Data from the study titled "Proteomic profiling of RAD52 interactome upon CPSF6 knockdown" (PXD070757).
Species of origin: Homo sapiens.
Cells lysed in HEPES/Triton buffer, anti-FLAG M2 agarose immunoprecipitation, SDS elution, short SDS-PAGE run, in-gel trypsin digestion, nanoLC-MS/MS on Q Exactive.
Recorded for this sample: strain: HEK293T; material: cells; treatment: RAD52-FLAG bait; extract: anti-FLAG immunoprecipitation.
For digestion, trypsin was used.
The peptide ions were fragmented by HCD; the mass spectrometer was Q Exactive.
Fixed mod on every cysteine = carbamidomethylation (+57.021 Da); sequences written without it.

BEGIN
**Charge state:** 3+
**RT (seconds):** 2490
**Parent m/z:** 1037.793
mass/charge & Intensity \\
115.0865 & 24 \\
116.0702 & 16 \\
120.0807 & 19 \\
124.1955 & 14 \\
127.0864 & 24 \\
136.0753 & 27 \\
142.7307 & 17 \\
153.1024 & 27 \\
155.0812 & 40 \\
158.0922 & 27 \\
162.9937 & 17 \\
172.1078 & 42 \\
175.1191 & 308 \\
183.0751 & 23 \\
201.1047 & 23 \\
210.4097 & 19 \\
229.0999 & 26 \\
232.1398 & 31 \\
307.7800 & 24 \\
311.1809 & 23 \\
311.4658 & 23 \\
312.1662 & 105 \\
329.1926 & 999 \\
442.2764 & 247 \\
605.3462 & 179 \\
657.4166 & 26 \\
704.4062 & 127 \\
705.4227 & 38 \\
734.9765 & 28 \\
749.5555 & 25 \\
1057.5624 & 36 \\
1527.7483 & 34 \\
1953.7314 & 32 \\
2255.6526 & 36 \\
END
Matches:
  RTCETGEPMEAESGDTSSEGPAQVYLPGR [0.90]
Modified residues: only the fixed ones; Chemical formula: C126H199N37O51S2; Calculated monoisotopic mass: 3110.3557 Da; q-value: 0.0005; Protein match: Glutamate-rich WD repeat-containing protein 1 (GRWD1, Q9BQ67); Position in protein: 9-37; Species: Homo sapiens; Order taken from the database: R1-Q23
Explained peaks: int. GP-CO = 127.0864; Y immonium = 136.0753; int. GP = 155.0812; y1-NH3 = 158.0922; y1 = 175.1191; int. PM-CO = 201.1047; int. PM = 229.0999; y2 = 232.1398; y3-H2O = 311.1809; y3-NH3 = 312.1662; y3 = 329.1926; y4 = 442.2764; y5 = 605.3462; y6 = 704.4062